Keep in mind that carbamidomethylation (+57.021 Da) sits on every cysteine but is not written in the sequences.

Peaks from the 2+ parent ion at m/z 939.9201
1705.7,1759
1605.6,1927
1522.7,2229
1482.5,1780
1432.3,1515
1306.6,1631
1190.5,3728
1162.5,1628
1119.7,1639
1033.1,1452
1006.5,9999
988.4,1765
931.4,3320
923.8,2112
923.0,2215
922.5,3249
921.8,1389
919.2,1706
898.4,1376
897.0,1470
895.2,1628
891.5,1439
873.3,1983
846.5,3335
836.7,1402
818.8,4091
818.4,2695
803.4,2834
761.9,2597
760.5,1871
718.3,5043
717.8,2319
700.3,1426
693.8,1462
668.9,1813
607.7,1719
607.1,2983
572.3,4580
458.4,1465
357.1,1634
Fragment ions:
718.3 → y(7)
846.5 → y(8)
1006.5 → y(9)
1119.7 → y(10)
1190.5 → y(11)
1522.7 → y(14)
761.9 → y(14)++
818.8 → y(15)++
357.1 → b(3)
760.5 → b(7)
873.3 → b(8)
458.4 → y(4)-H2O
700.3 → y(7)-H2O
988.4 → y(9)-H2O
Best match: DQLGCDALCQGGQTSLR (90%)
PTMs: only the fixed ones; Molecular formula: C73H123N25O29S2; Calculated monoisotopic mass: 1877.8360 Da; Cleavages seen: 7 of 16; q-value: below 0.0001; Neutral mass: 1877.826 Da

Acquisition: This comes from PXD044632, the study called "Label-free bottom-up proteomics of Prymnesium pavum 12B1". Species sampled: Prymnesium parvum. The proteins underwent trypsin digestion. Recorded with CID fragmentation (instrument: Orbitrap Fusion). Fragment tolerance: 0.5 m/z.